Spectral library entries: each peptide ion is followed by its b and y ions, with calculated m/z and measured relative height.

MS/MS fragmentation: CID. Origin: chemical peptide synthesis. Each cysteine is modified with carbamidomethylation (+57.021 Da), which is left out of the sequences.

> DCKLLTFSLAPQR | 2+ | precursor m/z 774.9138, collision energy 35
276.065; 5 [b2] | 400.230; 36 [y3] | 404.160; 4 [b3] | 471.267; 34 [y4] | 516.795; 2 [y9(2+)] | 517.244; 20 [b4] |
539.784; 6 [b9(2+)] | 573.338; 2 [y10(2+)] | 584.352; 10 [y5] | 623.829; 2 [b11(2+)] | 630.328; 18 [b5] | 637.385; 25 [y11(2+)] |
671.383; 28 [y6] | 717.400; 100 [y12(2+)] | 731.376; 14 [b6] | 818.452; 33 [y7] | 878.444; 10 [b7] | 919.500; 61 [y8] |
965.476; 4 [b8] | 1032.584; 62 [y9] | 1078.560; 15 [b9] | 1145.668; 35 [y10] | 1149.597; 30 [b10] | 1273.763; 3 [y11] |
1374.709; 4 [b12]

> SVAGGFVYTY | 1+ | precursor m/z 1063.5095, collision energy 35
446.192; 8 [y3] | 519.256; 19 [b6] | 545.261; 8 [y4] | 618.325; 65 [b7] | 692.329; 8 [y5] | 749.350; 5 [y6] |
781.388; 70 [b8] | 806.372; 24 [y7] | 877.409; 73 [y8] | 882.436; 100 [b9]

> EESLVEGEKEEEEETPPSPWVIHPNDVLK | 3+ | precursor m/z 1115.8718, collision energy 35
359.265; 2 [y3] | 468.269; 1 [y8(2+)] | 474.292; 1 [y4] | 558.277; 2 [b5] | 565.764; 1 [b10(2+)] | 588.335; 2 [y5] |
659.369; 12 [y11(2+)] | 685.388; 20 [y6] | 687.320; 2 [b6] | 702.885; 2 [y12(2+)] | 751.412; 3 [y13(2+)] | 759.328; 1 [b13(2+)] |
799.938; 100 [y14(2+)] | 822.447; 15 [y7] | 823.849; 6 [b14(2+)] | 850.462; 10 [y15(2+)] | 873.384; 2 [b8] | 874.373; 3 [b15(2+)] |
914.983; 9 [y16(2+)] | 922.900; 2 [b16(2+)] | 935.531; 9 [y8] | 971.426; 3 [b17(2+)] | 979.505; 4 [y17(2+)] | 1001.479; 5 [b9] |
1014.942; 2 [b18(2+)] | 1034.599; 7 [y9] | 1044.026; 5 [y18(2+)] | 1063.468; 2 [b19(2+)] | 1130.521; 2 [b10] | 1156.508; 1 [b20(2+)] |
1206.042; 2 [b21(2+)] | 1220.679; 2 [y10] | 1237.116; 5 [y21(2+)] | 1259.564; 2 [b11] | 1262.584; 3 [b22(2+)] | 1301.637; 2 [y22(2+)] |
1317.731; 18 [y11] | 1330.148; 12 [y23(2+)] | 1331.114; 23 [b23(2+)] | 1388.606; 6 [b12] | 1394.669; 13 [y24(2+)] | 1404.763; 2 [y12] |
1436.662; 2 [b25(2+)] | 1444.203; 8 [y25(2+)] | 1494.175; 8 [b26(2+)] | 1500.745; 1 [y26(2+)] | 1501.816; 8 [y13] | 1517.649; 3 [b13] |
1544.261; 3 [y27(2+)] | 1598.869; 13 [y14] | 1600.251; 17 [b28(2+)] | 1646.692; 3 [b14] | 1747.739; 20 [b15]

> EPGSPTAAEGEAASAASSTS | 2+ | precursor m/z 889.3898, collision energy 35
381.162; 17 [y4] | 452.199; 22 [y5] | 523.236; 17 [y6] | 569.257; 11 [b6] | 610.268; 50 [y7] | 640.294; 17 [b7] |
681.305; 22 [y8] | 711.331; 22 [b8] | 752.342; 33 [y9] | 840.373; 33 [b9] | 881.385; 6 [y10] | 938.406; 39 [y11] |
1026.438; 50 [b11] | 1067.449; 28 [y12] | 1097.475; 33 [b12] | 1138.486; 28 [y13] | 1168.512; 100 [b13] | 1209.523; 17 [y14] |
1255.544; 33 [b14] | 1326.581; 72 [b15] | 1397.618; 94 [b16] | 1407.623; 22 [y16] | 1484.650; 33 [b17] | 1571.682; 11 [b18]

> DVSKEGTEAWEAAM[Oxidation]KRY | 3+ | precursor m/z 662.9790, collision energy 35
215.103; 6 [b2] | 302.135; 2 [b3] | 338.182; 6 [y2] | 378.197; 10 [y6(2+)] | 430.230; 2 [b4] | 442.718; 4 [y7(2+)] |
466.277; 6 [y3] | 535.758; 10 [y8(2+)] | 552.254; 4 [b10(2+)] | 559.272; 12 [b5] | 571.277; 17 [y9(2+)] | 613.313; 10 [y4] |
616.294; 8 [b6] | 616.775; 6 [b11(2+)] | 635.798; 40 [y10(2+)] | 652.294; 4 [b12(2+)] | 684.350; 15 [y5] | 686.322; 4 [y11(2+)] |
714.832; 52 [y12(2+)] | 717.341; 4 [b7] | 755.387; 23 [y6] | 761.330; 2 [b14(2+)] | 779.354; 100 [y13(2+)] | 843.401; 23 [y14(2+)] |
846.384; 8 [b8] | 884.429; 15 [y7] | 886.917; 96 [y15(2+)] | 917.421; 15 [b9] | 1070.509; 4 [y8] | 1103.500; 4 [b10] |
1232.543; 2 [b11]

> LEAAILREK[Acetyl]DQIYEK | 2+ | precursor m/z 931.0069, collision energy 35
276.155; 2 [y2] | 314.171; 2 [b3] | 385.208; 2 [b4] | 439.219; 19 [y3] | 498.292; 2 [b5] | 533.816; 1 [b9(2+)] |
552.303; 5 [y4] | 591.330; 4 [b10(2+)] | 611.376; 2 [b6] | 625.822; 1 [y9(2+)] | 655.359; 11 [b11(2+)] | 680.361; 48 [y5] |
682.364; 4 [y10(2+)] | 711.901; 4 [b12(2+)] | 738.906; 3 [y11(2+)] | 767.477; 8 [b7] | 774.425; 4 [y12(2+)] | 793.433; 2 [b13(2+)] |
795.388; 6 [y6] | 809.944; 37 [y13(2+)] | 857.954; 3 [b14(2+)] | 874.465; 3 [y14(2+)] | 896.520; 7 [b8] | 965.494; 5 [y7] |
1066.625; 11 [b9] | 1094.536; 4 [y8] | 1181.652; 100 [b10] | 1250.638; 6 [y9] | 1309.711; 16 [b11] | 1363.722; 5 [y10] |
1422.795; 31 [b12] | 1585.858; 13 [b13] | 1714.901; 9 [b14]